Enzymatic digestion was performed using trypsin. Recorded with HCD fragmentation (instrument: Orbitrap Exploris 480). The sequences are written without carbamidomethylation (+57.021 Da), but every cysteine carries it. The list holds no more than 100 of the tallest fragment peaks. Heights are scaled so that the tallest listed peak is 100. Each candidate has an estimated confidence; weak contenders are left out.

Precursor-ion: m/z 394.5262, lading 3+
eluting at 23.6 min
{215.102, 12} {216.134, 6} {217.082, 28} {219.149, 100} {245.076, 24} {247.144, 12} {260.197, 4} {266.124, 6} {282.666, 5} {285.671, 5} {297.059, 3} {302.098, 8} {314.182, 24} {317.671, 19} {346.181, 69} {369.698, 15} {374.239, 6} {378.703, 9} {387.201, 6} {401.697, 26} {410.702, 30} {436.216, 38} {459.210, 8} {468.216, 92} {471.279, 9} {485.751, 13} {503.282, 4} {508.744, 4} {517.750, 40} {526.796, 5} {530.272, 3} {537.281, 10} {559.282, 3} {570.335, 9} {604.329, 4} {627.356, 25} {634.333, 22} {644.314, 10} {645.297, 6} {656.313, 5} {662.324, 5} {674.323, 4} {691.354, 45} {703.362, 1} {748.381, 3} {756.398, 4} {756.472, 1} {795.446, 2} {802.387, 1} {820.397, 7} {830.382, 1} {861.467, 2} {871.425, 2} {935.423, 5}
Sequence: FVDEGPSM[Oxidation]KR
Certainty: 99%
Elemental formula: C50H80N14O17S | Theoretical neutral mass: 1180.5547 Da | Mass error: +1.8 ppm | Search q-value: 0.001
Peaks accounted for: y4 = 537.281, y5 = 634.333, y5^2 = 317.671, y6 = 691.354, y6^2 = 346.181, y7 = 820.397, y7^2 = 410.702, y8 = 935.423, y8^2 = 468.216, y9^2 = 517.750, b2 = 247.144, y5-CH4SO = 570.335, y5-CH4SO^2 = 285.671, y6-CH4SO = 627.356, y6-NH3 = 674.323, y6-CH4SO^2 = 314.182, y7-CH4SO = 756.398, y7-H2O = 802.387, y7-CH4SO^2 = 378.703, y7-H2O^2 = 401.697, y8-CH4SO = 871.425, y8-CH4SO^2 = 436.216, y8-H2O^2 = 459.210, y9-CH4SO^2 = 485.751, y9-H2O^2 = 508.744, a2 = 219.149, internal VD = 215.102, internal DE-CO = 217.082, internal DE = 245.076, internal DEG = 302.098